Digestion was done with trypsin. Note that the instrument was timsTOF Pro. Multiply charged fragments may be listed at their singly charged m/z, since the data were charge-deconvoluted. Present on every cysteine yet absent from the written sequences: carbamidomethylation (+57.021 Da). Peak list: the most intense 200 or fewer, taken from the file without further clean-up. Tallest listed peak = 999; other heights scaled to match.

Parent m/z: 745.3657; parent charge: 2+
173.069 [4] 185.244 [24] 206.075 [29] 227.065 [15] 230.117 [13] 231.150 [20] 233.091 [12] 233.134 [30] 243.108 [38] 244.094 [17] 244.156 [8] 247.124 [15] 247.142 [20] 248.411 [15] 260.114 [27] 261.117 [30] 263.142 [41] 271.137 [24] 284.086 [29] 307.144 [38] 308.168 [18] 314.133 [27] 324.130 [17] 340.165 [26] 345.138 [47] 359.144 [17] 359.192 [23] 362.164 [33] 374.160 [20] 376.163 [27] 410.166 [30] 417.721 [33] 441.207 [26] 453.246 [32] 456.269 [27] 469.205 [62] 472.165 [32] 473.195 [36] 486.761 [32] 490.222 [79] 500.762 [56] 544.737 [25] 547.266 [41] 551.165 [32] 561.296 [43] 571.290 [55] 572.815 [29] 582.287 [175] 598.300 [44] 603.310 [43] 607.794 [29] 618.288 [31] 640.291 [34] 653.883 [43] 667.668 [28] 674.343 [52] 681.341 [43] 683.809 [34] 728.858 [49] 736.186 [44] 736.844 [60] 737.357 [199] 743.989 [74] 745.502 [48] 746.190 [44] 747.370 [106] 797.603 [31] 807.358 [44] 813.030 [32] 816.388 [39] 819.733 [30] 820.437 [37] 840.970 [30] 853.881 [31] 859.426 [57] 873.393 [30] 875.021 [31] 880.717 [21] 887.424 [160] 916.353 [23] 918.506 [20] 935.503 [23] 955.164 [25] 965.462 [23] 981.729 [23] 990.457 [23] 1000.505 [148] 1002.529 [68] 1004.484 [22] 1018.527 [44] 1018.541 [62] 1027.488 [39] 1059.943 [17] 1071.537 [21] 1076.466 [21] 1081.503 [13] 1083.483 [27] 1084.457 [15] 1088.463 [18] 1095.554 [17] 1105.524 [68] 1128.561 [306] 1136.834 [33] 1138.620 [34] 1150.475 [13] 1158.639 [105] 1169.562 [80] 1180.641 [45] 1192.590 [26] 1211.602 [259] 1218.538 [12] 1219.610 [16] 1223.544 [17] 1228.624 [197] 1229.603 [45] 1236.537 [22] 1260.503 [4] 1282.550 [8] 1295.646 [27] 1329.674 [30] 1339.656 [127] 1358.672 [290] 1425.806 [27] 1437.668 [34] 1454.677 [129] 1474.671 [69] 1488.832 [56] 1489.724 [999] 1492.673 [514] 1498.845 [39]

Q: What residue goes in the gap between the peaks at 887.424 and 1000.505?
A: The gap equals 113.081 and corresponds to leucine or isoleucine (L/I), which has a residue mass of 113.084.

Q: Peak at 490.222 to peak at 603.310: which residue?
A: That is a gap of 113.088, so it matches leucine or isoleucine (L/I) (residue mass 113.084).

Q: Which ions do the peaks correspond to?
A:
| m/z | ion |
|---|---|
| 1489.724 | p |
| 1128.561 | b10 |
| 1211.602 | b11-H2O |
| 582.287 | b5 |
| 887.424 | b8 |
| 1000.505 | b9 |
| 1339.656 | b12-H2O |
| 490.222 | y4 |
| 469.205 | b4 |
| 736.844 | p-NH3²⁺ |
| 859.426 | a8 |
| 500.762 | b9²⁺ |
| 571.290 | y10-NH3²⁺ |
| 674.343 | y6 |
| 345.138 | y3-NH3 |
| 1229.603 | b11 |
| 603.310 | y5 |
| 816.388 | b7 |
| 243.108 | y2-H2O |
| 473.195 | y4-NH3 |
| 362.164 | y3 |
| 261.117 | y2 |
| 1295.646 | y11 |
| 314.133 | b3-H2O |
| 441.207 | a4 |
| 1004.484 | y9-NH3 |
| 244.094 | y2-NH3 |

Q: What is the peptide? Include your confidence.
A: GHHHLSFALQTQN
ID confidence: very strong